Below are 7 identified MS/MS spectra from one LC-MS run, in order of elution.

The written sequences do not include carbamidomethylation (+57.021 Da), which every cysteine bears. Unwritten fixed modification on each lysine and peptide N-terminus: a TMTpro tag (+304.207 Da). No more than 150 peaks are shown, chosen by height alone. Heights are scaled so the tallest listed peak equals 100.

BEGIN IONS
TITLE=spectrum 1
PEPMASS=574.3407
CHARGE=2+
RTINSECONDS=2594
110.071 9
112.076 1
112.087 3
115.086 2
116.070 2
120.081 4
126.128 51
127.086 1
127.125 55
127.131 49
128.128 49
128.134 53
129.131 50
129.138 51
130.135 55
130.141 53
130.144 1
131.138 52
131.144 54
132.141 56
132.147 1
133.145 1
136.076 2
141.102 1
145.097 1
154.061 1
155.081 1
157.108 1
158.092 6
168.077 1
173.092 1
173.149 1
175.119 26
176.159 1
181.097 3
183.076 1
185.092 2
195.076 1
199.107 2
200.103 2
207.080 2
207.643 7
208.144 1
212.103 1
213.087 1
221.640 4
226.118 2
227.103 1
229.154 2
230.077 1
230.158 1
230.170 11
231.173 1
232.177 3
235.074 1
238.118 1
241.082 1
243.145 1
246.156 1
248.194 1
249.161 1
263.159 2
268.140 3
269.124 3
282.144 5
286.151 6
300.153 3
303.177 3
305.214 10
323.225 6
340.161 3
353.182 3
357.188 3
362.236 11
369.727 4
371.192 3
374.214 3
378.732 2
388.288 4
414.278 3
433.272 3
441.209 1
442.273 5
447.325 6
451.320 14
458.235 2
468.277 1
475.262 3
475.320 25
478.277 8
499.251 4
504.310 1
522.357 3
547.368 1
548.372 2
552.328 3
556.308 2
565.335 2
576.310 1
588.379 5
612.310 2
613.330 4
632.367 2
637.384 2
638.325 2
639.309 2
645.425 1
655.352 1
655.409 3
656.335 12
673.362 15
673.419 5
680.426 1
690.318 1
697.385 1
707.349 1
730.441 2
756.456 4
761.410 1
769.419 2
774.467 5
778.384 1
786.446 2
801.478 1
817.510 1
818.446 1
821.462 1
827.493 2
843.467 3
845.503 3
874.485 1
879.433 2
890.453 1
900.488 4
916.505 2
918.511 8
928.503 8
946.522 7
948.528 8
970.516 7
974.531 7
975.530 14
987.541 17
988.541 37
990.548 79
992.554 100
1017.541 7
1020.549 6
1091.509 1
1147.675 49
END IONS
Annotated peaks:
y1 +R 175.119
y2 +Q 303.177
y3 +A 374.214
y4 +T 475.262
y5 +T 576.310
y6 +P 673.362
y7 +L 786.446
b1 +G 362.236
b2 +L 475.320
b4 +PT 673.419
b5 +T 774.467
b6 +A 845.503
y1-H2O 157.108
y1-NH3 158.092
y2-NH3 286.151
y3-NH3 357.188
y4-NH3 458.235
y6-H2O 655.352
y6-NH3 656.335
y7-NH3 769.419
b4-H2O 655.409
b5-H2O 756.456
b6-H2O 827.493
a2 447.325
a4 645.425
a6 817.510
prec-H2O++ 565.335
prec 1147.675
PTT-H2O internal 282.144
PTT internal 300.153
PTTA internal 371.192
PTTAQ internal 499.251
Imm-R-NH3 112.087
cleaved tag 305.214
tag reporter 126.128
tag reporter 127.125
tag reporter 127.131
tag reporter 128.128
tag reporter 128.134
tag reporter 129.131
tag reporter 129.138
tag reporter 130.135
tag reporter 130.141
tag reporter 130.144
tag reporter 131.138
tag reporter 131.144
tag reporter 132.141
tag reporter 132.147
tag reporter 133.145
Rank 1: GLPTTAQR
Est. probability: 99%
Lower-ranked matches: none

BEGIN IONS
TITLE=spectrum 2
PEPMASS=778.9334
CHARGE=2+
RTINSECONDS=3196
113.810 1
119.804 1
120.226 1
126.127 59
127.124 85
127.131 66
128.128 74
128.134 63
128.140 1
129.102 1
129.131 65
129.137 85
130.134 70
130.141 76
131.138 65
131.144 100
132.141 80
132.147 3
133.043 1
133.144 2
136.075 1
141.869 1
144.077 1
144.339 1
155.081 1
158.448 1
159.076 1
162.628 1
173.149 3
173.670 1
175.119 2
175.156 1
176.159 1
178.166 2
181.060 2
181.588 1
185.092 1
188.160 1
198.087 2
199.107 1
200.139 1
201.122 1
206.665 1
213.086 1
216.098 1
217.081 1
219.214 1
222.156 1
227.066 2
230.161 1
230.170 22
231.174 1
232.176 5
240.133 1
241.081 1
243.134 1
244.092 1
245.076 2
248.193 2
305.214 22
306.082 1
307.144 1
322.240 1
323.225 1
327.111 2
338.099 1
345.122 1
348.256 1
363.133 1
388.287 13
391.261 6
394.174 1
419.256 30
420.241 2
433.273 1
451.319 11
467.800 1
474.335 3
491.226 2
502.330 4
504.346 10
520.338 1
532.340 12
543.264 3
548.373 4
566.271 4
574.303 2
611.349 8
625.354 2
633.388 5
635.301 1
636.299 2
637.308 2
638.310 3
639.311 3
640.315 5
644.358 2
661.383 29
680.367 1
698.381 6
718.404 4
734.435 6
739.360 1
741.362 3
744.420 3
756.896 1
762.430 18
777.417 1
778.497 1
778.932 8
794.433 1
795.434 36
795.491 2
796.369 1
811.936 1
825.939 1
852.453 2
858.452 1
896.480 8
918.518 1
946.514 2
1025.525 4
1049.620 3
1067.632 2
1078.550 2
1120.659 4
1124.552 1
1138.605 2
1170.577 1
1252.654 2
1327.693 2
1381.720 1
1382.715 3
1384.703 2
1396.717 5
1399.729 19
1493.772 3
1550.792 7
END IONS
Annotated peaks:
y1 +K 451.319
y2 +C 611.349
y3 +S 698.381
y4 +P 795.434
y5 +T 896.480
y6 +E 1025.525
y7 +L 1138.605
b1 +N 419.256
b2 +L 532.340
b3 +E 661.383
b4 +T 762.430
b6 +PS 946.514
y3-H2O 680.367
b3-NH3 644.358
b4-H2O 744.420
a1 391.261
a2 504.346
a3 633.388
a4 734.435
a6 918.518
prec++ 778.932
PS internal 185.092
TP internal 199.107
LE internal 243.134
PSC-H2O internal 327.111
PSC internal 345.122
Imm-C(cam) 133.043
cleaved tag 305.214
tag reporter 126.127
tag reporter 127.124
tag reporter 127.131
tag reporter 128.128
tag reporter 128.134
tag reporter 128.140
tag reporter 129.131
tag reporter 129.137
tag reporter 130.134
tag reporter 130.141
tag reporter 131.138
tag reporter 131.144
tag reporter 132.141
tag reporter 132.147
tag reporter 133.144
Rank 1: NLETPSCK
Est. probability: 99%
Lower-ranked matches: none

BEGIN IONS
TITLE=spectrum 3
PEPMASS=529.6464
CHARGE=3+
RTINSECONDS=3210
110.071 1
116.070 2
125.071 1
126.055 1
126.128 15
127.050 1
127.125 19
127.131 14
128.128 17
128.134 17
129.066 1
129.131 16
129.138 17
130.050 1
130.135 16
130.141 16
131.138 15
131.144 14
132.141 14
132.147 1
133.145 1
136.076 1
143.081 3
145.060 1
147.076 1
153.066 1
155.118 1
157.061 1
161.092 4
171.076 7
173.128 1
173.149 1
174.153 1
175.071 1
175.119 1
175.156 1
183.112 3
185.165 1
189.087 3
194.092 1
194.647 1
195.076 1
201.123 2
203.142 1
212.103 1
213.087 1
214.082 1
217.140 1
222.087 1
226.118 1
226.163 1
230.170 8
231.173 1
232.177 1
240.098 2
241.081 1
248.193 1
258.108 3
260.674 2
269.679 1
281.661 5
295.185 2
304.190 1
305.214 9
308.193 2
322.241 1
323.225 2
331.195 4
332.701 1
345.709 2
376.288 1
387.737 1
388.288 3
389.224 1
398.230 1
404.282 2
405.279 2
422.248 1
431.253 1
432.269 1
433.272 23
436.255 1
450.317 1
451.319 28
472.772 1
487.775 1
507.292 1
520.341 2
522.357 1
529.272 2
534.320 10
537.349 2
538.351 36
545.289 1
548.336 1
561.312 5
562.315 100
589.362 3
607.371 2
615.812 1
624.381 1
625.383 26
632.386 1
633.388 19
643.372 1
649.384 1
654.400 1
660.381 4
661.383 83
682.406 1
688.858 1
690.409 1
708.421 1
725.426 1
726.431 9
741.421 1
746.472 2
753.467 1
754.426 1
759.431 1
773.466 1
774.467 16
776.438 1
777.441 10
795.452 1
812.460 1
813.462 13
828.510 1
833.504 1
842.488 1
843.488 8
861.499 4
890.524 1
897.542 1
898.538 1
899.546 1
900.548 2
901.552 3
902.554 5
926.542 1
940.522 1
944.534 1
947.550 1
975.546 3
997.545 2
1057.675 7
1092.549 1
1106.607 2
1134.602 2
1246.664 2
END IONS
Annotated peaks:
y1 +K 451.319
y1++ 226.163
y2 +S 538.351
y2++ 269.679
y3 +S 625.383
y4 +T 726.431
y5 +S 813.462
y6 +I 926.542
b1 +Q 433.272
b2 +E 562.315
b3 +V 661.383
b4 +I 774.467
b5 +S 861.499
y2-H2O 520.341
y2-H2O++ 260.674
y3-H2O 607.371
y3-H2O++ 304.190
y4-H2O 708.421
y5-H2O 795.452
y5-H2O++ 398.230
b2-NH3 545.289
b3-H2O 643.372
b5-H2O 843.488
b6-H2O 944.534
a1 405.279
a2 534.320
a3 633.388
a4 746.472
a5 833.504
SS-CO internal 147.076
SS-H2O internal 157.061
ST-CO internal 161.092
ST-H2O internal 171.076
IS-CO internal 173.128
SS internal 175.071
IS-H2O internal 183.112
ST internal 189.087
IS internal 201.123
cleaved tag 305.214
tag reporter 126.128
tag reporter 127.125
tag reporter 127.131
tag reporter 128.128
tag reporter 128.134
tag reporter 129.131
tag reporter 129.138
tag reporter 130.135
tag reporter 130.141
tag reporter 131.138
tag reporter 131.144
tag reporter 132.141
tag reporter 132.147
tag reporter 133.145
Rank 1: QEVISTSSK
Est. probability: 99%
Lower-ranked matches: none

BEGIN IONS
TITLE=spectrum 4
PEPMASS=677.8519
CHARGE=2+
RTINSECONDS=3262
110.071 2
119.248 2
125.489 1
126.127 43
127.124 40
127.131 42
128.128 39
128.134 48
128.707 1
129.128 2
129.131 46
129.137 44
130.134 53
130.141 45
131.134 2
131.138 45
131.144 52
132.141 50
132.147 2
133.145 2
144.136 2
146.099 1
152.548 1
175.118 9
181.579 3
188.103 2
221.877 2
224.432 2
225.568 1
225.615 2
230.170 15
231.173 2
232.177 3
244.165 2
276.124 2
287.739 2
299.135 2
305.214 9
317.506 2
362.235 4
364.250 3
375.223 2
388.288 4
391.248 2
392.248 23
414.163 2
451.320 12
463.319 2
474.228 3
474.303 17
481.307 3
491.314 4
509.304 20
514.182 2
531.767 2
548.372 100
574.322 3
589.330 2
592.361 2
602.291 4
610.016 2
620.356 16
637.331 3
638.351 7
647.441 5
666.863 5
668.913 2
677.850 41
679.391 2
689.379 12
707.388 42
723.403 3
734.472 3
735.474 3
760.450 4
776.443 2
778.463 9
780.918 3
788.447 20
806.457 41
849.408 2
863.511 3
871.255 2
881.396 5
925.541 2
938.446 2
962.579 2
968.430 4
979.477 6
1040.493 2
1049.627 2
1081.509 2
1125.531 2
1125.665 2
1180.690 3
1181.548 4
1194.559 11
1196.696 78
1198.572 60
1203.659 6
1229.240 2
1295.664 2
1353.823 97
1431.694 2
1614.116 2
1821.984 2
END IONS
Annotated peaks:
y1 +R 175.118
y4 +SIV 474.303
y5 +D 589.330
y7 +ME 849.408
b1 +S 392.248
b3 +NM 637.331
b5 +ED 881.396
b6 +S 968.430
b7 +I 1081.509
a1 364.250
prec++ 677.850
cleaved tag 305.214
tag reporter 126.127
tag reporter 127.124
tag reporter 127.131
tag reporter 128.128
tag reporter 128.134
tag reporter 129.128
tag reporter 129.131
tag reporter 129.137
tag reporter 130.134
tag reporter 130.141
tag reporter 131.134
tag reporter 131.138
tag reporter 131.144
tag reporter 132.141
tag reporter 132.147
tag reporter 133.145
Rank 1: SNMEDSIVR
Est. probability: 90%
Lower-ranked matches: none

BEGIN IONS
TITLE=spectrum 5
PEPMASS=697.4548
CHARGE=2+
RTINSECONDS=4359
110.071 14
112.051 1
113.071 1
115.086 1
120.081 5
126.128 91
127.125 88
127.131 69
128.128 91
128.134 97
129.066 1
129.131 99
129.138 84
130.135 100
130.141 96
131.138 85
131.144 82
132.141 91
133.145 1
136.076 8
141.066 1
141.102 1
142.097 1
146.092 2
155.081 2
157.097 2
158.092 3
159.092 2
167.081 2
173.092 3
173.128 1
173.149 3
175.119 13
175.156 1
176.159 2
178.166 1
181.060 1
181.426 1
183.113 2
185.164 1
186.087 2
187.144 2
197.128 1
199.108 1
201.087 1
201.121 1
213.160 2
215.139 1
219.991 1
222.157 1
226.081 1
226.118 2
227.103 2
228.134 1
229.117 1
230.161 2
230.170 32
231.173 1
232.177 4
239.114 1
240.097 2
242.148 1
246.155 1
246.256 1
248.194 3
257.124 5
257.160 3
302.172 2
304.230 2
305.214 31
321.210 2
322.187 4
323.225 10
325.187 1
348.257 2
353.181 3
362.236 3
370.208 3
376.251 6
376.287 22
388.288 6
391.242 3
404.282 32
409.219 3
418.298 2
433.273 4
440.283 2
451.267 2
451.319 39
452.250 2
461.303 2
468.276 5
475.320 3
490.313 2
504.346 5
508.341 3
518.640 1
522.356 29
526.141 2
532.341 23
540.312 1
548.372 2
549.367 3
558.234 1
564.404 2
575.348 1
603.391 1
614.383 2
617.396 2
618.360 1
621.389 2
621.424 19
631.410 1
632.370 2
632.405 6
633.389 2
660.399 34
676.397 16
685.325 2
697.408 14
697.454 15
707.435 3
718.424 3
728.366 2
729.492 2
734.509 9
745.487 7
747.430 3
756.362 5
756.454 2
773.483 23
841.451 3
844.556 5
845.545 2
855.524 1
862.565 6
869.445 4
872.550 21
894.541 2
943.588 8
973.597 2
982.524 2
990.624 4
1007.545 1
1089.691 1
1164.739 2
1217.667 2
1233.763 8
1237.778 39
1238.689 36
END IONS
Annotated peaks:
y1 +K 451.319
y2 +A 522.356
y3 +V 621.424
y4 +L 734.509
y5 +Q 862.565
y6 +Q 990.624
b1 +V 404.282
b2 +Q 532.341
b3 +Q 660.399
b4 +L 773.483
b5 +V 872.550
b6 +A 943.588
y5-NH3 845.545
y6-NH3 973.597
b4-NH3 756.454
b5-NH3 855.524
a1 376.287
a2 504.346
a3 632.405
a4 745.487
a5 844.556
prec++ 697.454
LV-CO internal 185.164
LV internal 213.160
QL internal 242.148
QQ internal 257.124
QQL internal 370.208
cleaved tag 305.214
tag reporter 126.128
tag reporter 127.125
tag reporter 127.131
tag reporter 128.128
tag reporter 128.134
tag reporter 129.131
tag reporter 129.138
tag reporter 130.135
tag reporter 130.141
tag reporter 131.138
tag reporter 131.144
tag reporter 132.141
tag reporter 133.145
Rank 1: VQQLVAK
Est. probability: 98%
Lower-ranked matches: none

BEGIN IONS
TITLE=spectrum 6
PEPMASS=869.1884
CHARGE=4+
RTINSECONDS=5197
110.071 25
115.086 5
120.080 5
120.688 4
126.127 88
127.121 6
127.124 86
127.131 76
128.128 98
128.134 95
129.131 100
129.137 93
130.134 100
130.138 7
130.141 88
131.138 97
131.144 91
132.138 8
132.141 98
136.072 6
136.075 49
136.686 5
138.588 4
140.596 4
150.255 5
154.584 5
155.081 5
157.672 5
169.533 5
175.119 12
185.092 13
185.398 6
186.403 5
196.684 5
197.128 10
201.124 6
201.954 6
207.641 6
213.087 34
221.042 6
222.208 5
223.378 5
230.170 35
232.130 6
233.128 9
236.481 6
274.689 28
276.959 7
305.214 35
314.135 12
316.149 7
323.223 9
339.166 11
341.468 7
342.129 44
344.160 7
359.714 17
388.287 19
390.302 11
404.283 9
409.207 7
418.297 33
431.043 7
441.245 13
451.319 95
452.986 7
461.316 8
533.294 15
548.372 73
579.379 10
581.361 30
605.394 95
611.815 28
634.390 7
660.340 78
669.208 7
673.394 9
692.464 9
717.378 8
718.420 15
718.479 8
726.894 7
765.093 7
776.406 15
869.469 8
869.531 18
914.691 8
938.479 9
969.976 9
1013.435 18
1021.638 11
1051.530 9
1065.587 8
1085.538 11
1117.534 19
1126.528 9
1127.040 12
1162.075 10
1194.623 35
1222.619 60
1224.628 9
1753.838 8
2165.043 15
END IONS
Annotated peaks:
y1 +K 451.319
y2 +P 548.372
y2++ 274.689
y3 +G 605.394
y4 +I 718.479
b1 +L 418.297
b2 +Y 581.361
b3 +H 718.420
b3++ 359.714
b4++ +Y 441.245
b12++ 969.976
b14 +PE 2165.043
b8-H2O++ 717.378
b15-H2O++ 1117.534
a1 390.302
GP internal 155.081
PD-CO internal 185.092
PD internal 213.087
PES internal 314.135
PDE internal 342.129
Imm-H 110.071
Imm-Y 136.075
cleaved tag 305.214
tag reporter 126.127
tag reporter 127.121
tag reporter 127.124
tag reporter 127.131
tag reporter 128.128
tag reporter 128.134
tag reporter 129.131
tag reporter 129.137
tag reporter 130.134
tag reporter 130.138
tag reporter 130.141
tag reporter 131.138
tag reporter 131.144
tag reporter 132.138
tag reporter 132.141
Rank 1: LYHYVEWRPM[+15.9949]NEPESYPDEIGPK
Est. probability: 98%
Lower-ranked matches: none

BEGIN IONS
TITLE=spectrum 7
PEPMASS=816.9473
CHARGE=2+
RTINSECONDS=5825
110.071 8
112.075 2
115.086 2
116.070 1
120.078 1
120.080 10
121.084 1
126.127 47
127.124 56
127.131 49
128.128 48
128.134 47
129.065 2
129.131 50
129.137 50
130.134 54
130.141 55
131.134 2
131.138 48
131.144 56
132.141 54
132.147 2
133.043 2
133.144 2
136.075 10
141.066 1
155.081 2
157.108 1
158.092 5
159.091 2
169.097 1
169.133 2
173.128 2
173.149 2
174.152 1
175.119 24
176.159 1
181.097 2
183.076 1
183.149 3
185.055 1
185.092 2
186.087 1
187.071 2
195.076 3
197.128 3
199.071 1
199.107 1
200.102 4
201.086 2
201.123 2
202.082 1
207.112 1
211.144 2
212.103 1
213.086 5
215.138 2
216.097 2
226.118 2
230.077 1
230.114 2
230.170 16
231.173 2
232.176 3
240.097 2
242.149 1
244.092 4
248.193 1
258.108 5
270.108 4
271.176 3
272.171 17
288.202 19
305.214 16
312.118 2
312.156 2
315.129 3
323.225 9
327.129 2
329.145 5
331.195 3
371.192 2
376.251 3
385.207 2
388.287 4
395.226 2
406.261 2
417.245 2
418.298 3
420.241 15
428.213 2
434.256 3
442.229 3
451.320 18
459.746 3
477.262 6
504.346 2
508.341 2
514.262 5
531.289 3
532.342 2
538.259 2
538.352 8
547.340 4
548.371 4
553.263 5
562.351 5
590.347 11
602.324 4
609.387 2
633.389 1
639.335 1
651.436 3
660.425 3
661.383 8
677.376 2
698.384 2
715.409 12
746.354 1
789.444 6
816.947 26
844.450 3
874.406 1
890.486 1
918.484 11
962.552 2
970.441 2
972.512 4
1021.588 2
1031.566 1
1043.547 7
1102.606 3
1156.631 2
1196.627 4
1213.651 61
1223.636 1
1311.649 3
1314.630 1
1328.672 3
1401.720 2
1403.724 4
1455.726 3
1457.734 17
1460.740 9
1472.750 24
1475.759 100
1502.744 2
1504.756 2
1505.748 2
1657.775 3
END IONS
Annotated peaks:
y1 +R 175.119
y2 +I 288.202
y3 +E 417.245
y4 +N 531.289
y5 +A 602.324
y6 +L 715.409
y7 +E 844.450
y8 +Q 972.512
y9 +A 1043.547
y10 +L 1156.631
y11 +G 1213.651
b1 +D 420.241
b2 +G 477.262
b3 +L 590.347
b4 +A 661.383
b5 +Q 789.444
b6 +E 918.484
b7 +L 1031.566
b8 +A 1102.606
y1-H2O 157.108
y1-NH3 158.092
y2-NH3 271.176
y4-NH3 514.262
y6-NH3 698.384
y11-NH3 1196.627
b10-NH3 1328.672
a3 562.351
a4 633.389
a6 890.486
prec++ 816.947
GLA internal 242.149
ANE internal 315.129
AQE internal 329.145
QEL internal 371.192
ELAN internal 428.213
LAQE internal 442.229
cleaved tag 305.214
tag reporter 126.127
tag reporter 127.124
tag reporter 127.131
tag reporter 128.128
tag reporter 128.134
tag reporter 129.131
tag reporter 129.137
tag reporter 130.134
tag reporter 130.141
tag reporter 131.134
tag reporter 131.138
tag reporter 131.144
tag reporter 132.141
tag reporter 132.147
tag reporter 133.144
Rank 1: DGLAQELANEIR
Est. probability: 99%
Lower-ranked matches: none

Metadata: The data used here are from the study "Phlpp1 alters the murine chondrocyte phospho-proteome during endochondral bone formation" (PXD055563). Derived from Mus musculus. Experimental condition: material: chondrocytes; extract: total protein (unenriched); fraction: 04. Enzyme used for proteolysis: trypsin. Tandem mass spectra were obtained on Orbitrap Fusion Lumos.